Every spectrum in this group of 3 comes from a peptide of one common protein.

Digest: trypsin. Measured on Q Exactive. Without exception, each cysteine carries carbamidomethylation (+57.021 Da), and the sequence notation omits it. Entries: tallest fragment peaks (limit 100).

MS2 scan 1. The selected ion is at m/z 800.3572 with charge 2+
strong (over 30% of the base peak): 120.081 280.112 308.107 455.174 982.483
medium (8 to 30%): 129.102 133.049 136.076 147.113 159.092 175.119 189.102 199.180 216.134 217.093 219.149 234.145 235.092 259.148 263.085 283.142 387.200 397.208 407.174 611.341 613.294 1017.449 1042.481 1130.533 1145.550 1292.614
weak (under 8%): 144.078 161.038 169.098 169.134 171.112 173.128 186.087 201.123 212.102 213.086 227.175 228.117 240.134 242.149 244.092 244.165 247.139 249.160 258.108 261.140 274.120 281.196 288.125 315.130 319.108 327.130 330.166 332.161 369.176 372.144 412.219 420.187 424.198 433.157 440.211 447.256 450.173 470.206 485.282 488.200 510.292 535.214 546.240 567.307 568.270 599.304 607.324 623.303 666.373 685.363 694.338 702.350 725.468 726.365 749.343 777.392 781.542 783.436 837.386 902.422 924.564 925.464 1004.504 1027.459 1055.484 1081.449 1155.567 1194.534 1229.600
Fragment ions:
m/z 147.113: y1
m/z 234.145: y2
m/z 397.208: y3
m/z 510.292: y4
m/z 611.341: y5
m/z 726.365: y6
m/z 925.464: y8
m/z 982.483: y9
m/z 1145.550: y10
m/z 1292.614: y11
m/z 308.107: b2
m/z 455.174: b3
m/z 129.102: y1-18
m/z 216.134: y2-18
m/z 280.112: a2
m/z 244.092: internal QD
m/z 315.130: internal AQD
m/z 330.166: internal DTL
m/z 420.187: internal YGAQ
m/z 120.081: F immonium
m/z 136.076: Y immonium
Ranked matches: {"CFFYGAQDTLYSK": "90%"}

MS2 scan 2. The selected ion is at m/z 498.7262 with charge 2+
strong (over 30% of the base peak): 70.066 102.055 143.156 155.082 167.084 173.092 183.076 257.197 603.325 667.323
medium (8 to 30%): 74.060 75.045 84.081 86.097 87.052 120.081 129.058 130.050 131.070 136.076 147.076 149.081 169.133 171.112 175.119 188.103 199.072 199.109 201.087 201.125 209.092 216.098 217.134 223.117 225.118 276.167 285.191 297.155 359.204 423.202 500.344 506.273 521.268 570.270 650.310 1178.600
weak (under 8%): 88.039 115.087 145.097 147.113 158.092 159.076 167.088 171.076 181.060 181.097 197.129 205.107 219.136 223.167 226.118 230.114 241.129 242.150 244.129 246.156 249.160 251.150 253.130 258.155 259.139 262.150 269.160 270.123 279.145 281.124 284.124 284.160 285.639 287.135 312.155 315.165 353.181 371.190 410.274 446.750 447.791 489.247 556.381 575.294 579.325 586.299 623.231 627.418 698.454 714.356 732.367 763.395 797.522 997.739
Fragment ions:
m/z 175.119: y1
m/z 276.167: y2
m/z 423.202: y3
m/z 570.270: y4
m/z 285.639: y4(2+)
m/z 667.323: y5
m/z 201.087: b2
m/z 158.092: y1-17
m/z 258.155: y2-18
m/z 259.139: y2-17
m/z 359.204: y3-64
m/z 506.273: y4-64
m/z 603.325: y5-64
m/z 732.367: y6-64
m/z 183.076: b2-18
m/z 102.055: a1
m/z 173.092: a2
m/z 70.066: P immonium
m/z 74.060: T immonium
m/z 120.081: F immonium
Ranked matches: {"EAEPFM[+15.9949]TR": "99%"}
Likely also present: NTVTADKLESTASR (3+), giving b2 216.098, y2 262.150, b3 315.165, y5 521.268, y6 650.310, y7 763.395, y11 1178.600

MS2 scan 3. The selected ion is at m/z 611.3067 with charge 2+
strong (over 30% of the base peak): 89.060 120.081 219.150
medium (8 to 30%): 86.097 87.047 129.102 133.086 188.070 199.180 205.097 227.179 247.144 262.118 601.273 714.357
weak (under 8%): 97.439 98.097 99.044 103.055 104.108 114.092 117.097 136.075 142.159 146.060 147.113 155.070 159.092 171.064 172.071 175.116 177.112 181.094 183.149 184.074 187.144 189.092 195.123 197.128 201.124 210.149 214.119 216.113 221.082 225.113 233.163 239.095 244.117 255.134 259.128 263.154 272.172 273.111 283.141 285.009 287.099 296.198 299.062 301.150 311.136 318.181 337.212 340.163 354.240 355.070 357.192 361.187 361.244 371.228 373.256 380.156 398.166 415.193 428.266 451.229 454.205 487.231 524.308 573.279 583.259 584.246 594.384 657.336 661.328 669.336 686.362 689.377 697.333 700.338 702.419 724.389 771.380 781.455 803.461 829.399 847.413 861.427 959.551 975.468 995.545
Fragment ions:
m/z 205.097: y1
m/z 262.118: y2
m/z 689.377: y5
m/z 861.427: y7
m/z 975.468: y8
m/z 247.144: b2
m/z 361.187: b3
m/z 661.328: b6
m/z 847.413: b7
m/z 357.192: y3-18
m/z 829.399: b7-18
m/z 219.150: a2
m/z 172.071: internal NG
m/z 214.119: internal VN
m/z 287.099: internal NGD
m/z 301.150: internal GDK
m/z 415.193: internal NGDK
m/z 428.266: internal KWL
m/z 487.231: internal GDKW
m/z 86.097: L/I immonium
m/z 120.081: F immonium
m/z 159.092: W immonium
Ranked matches: {"FVNGDKWLGW": "99%"}
Likely also present: IISAIAEYTIK (2+), giving y1 147.113, y3 361.244, y4 524.308, y6 724.389, y9 995.545

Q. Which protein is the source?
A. Pectinesterase (LOC112277422, A0A2K1IDP0, Physcomitrium patens).

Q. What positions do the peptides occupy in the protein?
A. CFFYGAQDTLYSK (196-208), EAEPFMTR (345-352), FVNGDKWLGW (354-363).

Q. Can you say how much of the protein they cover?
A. covered=31; length=363 residues; coverage=9%